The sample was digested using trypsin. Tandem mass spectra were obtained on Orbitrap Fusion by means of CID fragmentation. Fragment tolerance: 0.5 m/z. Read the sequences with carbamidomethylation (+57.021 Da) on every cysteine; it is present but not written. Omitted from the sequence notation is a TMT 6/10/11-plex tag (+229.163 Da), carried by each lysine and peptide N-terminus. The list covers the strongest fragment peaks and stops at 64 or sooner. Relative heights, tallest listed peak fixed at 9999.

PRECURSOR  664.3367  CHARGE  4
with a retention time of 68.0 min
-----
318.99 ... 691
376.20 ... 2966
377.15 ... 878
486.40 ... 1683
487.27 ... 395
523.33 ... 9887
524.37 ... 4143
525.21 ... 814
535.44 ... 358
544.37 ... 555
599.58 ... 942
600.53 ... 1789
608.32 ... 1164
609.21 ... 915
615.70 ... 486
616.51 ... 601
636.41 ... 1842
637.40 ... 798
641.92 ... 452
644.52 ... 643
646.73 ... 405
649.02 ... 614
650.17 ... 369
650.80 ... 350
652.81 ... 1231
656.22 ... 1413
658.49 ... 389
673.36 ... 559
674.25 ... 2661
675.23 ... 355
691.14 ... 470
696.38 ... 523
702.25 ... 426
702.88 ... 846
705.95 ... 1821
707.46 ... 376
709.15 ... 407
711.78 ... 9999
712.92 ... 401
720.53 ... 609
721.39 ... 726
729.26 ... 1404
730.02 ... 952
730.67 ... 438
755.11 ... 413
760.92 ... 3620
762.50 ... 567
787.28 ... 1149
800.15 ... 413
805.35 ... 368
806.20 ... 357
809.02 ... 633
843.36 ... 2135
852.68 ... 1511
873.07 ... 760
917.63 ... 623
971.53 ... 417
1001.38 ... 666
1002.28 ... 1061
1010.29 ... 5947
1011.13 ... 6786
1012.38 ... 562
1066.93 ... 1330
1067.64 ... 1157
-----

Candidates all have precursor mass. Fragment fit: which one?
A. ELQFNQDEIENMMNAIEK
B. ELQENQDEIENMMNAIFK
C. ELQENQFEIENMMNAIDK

Best fit: B
Count the b and y ions that match: 3 for A, 11 for B and 6 for C.

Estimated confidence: 99%
Fragment ions: 376.20 is y1, 523.33 is y2, 636.41 is y3, 707.46 is y4, 599.58 is y8^2, 843.36 is b5, 971.53 is b6, 486.40 is b6^2, 608.32 is b8^2, 1010.29 is b15^2, 1066.93 is b16^2, 729.26 is b4 or b10^2, 377.15 is y1 isotope, 524.37 is y2 isotope, 637.40 is y3 isotope